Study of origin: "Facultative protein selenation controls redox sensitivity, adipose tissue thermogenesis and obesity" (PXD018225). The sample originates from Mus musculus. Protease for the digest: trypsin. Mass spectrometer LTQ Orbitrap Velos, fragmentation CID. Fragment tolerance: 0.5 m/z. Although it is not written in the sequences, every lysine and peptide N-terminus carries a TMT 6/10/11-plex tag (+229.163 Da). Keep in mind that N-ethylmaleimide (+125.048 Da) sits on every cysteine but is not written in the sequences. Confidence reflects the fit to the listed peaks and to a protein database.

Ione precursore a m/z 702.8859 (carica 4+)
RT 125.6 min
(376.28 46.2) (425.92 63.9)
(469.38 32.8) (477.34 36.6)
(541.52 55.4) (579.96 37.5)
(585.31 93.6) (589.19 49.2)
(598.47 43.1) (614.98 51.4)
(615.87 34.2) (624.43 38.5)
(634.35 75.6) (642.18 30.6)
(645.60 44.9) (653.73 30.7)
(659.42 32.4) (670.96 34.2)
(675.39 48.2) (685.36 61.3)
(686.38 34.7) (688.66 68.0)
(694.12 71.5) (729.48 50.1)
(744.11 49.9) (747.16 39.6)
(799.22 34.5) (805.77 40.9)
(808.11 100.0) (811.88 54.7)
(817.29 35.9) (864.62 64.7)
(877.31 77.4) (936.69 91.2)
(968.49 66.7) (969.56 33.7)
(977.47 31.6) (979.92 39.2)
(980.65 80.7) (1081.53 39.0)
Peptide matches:
1. GPLLDDGALLQAVSAGAASPEFTK, carrying a sodium ion in place of a proton (+21.982 Da) at an undetermined site (low, 40%)
2. anything else (low, 60%)
Measured neutral mass: 2807.514 Da
Identified fragments: 376.28 y1 +K | 477.34 y2 +T | 624.43 y3 +F | 744.11 y13++ | 808.11 y14++ +Q | 864.62 y15++ +L | 968.49 b8 | 1081.53 b9 +L | 747.16 b13++ | 469.38 a3 | 969.56 b8 isotope